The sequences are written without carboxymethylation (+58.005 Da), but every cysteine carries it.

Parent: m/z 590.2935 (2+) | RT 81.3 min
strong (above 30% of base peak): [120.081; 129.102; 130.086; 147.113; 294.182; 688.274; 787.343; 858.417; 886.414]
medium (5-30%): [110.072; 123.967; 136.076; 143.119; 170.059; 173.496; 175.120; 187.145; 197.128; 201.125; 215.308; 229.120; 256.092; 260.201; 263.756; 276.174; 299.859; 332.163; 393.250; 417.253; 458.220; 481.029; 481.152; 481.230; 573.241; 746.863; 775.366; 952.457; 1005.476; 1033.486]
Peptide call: RWDDDVVFK (prob. 0.99)
PTMs: none
Calculated monoisotopic mass: 1178.5720 Da
Precursor error: +0.4 ppm
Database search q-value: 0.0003
Protein match: Spliceosome-associated protein CWC15 homolog (CWC15, Q9P013)
Species: Homo sapiens
Assigned peaks: b7 at 886.414, b5 at 688.274, b6 at 787.343, Imm-F at 120.081, y2 at 294.182, y1 at 147.113, y1-H2O at 129.102, a7 at 858.417, y1-NH3 at 130.086, b8 at 1033.486, y8-H2O at 1005.476, b4 at 573.241, y2-H2O at 276.174, y3 at 393.250, b3 at 458.220

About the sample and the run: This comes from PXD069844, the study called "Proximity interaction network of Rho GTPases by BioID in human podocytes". Sample origin: Homo sapiens. BioID proximity labelling in immortalized human podocytes with BirA-tagged RhoA, Rac1 and Cdc42 baits. Baits cover wild-type, nucleotide-free and constitutively active forms to map interactors of each nucleotide state. Proteolysis was carried out with trypsin. The spectra were recorded on Orbitrap Fusion.